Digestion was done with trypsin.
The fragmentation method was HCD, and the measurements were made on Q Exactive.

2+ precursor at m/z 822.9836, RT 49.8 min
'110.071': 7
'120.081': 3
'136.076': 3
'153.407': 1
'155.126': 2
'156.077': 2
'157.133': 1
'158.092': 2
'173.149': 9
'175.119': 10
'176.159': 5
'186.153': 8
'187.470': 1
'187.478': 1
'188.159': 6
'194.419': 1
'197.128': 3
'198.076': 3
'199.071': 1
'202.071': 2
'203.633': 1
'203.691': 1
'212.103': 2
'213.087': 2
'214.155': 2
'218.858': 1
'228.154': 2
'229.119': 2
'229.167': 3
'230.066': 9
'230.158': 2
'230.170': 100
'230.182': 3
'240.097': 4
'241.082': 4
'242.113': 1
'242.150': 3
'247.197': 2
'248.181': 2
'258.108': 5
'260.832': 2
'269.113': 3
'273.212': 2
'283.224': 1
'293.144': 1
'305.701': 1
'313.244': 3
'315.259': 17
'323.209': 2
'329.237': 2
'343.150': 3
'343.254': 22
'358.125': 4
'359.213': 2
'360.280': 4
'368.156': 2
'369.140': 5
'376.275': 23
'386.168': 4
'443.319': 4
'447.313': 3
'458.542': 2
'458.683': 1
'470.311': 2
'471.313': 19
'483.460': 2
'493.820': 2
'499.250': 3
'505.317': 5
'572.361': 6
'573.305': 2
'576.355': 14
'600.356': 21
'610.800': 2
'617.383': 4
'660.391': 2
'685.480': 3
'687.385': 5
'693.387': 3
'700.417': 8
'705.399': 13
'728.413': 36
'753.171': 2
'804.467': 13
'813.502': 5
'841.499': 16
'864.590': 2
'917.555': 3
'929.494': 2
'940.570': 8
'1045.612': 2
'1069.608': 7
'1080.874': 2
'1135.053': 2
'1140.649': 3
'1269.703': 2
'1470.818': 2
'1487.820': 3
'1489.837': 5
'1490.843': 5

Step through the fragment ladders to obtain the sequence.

Precursor record: m/z 822.9836 | charge 2+ | neutral mass 1643.953 Da.

Beginning at water plus a proton (19.018), read the y ions from the C-terminus:
y1 376.275: +357.257 = K(+229.16)
y2 505.317: +129.042 = E
y3 576.355: +71.038 = A
y4 705.399: +129.044 = E
y5 804.467: +99.068 = V
y6 917.555: +113.088 = L/I
y7 1045.612: +128.057 = Q
Going from the last y ion to the whole peptide (MH+): 599.35 = residues not identified by this step

b series from the N-terminal end, starting value H+ (1.007):
b1 343.254: +342.247 = L/I with the terminal +229.16
b2 471.313: +128.059 = Q
b3 600.356: +129.043 = E
b4 728.413: +128.057 = Q
b5 841.499: +113.086 = L/I
b6 940.570: +99.071 = V
b7 1069.608: +129.038 = E
b8 1140.649: +71.041 = A
MH+ minus water minus the last b ion: 486.30 = perhaps E + K(+229.16) (order unknown)

Matched to (+229.16)-LQEQIVEAEK(+229.16), 1643.950 Da calc. Note that the steps do not separate L from I.

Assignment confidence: almost certain, 99%
Ion assignments:
internal QI-CO 214.155
internal VE 229.119
cleaved tag 230.170
internal QE-H2O 240.097
internal QI 242.150
internal QE 258.108
a1 315.259
b1 343.254
internal QEQ-H2O 368.156
y1 376.275
internal QEQ 386.168
a2 443.319
b2 471.313
internal QEQI 499.250
y2 505.317
a3 572.361
y3 576.355
b3 600.356
y4-H2O 687.385
a4 700.417
y4 705.399
b4 728.413
y5 804.467
a5 813.502
b5 841.499
y6 917.555
b6 940.570
y7 1045.612
b7 1069.608
b8 1140.649